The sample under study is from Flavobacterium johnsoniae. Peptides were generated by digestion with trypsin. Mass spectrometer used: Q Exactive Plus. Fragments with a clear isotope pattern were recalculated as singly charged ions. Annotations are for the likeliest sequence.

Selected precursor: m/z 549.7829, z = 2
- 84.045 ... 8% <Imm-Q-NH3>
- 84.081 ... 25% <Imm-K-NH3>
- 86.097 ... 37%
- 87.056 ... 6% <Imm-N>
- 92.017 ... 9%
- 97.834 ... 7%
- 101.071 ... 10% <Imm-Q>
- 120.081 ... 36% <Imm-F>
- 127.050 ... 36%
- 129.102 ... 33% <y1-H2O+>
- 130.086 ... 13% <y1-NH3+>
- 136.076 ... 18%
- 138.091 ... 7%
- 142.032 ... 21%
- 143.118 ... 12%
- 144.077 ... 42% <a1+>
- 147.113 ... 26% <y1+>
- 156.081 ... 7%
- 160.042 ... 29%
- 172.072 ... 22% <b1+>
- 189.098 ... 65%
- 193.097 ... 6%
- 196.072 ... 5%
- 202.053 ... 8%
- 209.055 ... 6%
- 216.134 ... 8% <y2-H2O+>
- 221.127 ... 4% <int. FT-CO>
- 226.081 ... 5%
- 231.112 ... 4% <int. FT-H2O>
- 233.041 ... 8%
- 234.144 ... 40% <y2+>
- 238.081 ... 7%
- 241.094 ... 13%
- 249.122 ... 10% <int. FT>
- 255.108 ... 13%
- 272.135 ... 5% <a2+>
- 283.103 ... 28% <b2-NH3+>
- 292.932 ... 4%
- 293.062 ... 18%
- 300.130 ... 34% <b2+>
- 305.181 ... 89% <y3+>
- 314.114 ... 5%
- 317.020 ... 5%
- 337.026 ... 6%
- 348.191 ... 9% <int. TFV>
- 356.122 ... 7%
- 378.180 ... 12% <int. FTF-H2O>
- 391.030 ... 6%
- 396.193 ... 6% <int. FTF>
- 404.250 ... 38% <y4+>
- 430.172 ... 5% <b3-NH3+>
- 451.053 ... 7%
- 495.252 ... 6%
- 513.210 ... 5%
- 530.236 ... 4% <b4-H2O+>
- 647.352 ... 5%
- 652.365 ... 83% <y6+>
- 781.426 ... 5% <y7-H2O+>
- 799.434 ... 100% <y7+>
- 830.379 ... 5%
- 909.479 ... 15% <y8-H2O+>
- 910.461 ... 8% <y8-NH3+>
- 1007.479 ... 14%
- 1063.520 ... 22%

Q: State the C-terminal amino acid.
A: It is lysine (K).

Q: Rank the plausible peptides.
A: [Carbamidomethyl]-NQFTFVASK
ID confidence: fairly confident
Other candidates: n/a

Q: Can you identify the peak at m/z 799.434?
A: The ion y7+ gives the peak at m/z 799.434; it corresponds to the last 7 residues (FTFVASK), charge 1+.

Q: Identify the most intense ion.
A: Ion: y7+. m/z: 799.434. Corresponds to the last 7 residues (FTFVASK), charge 1+.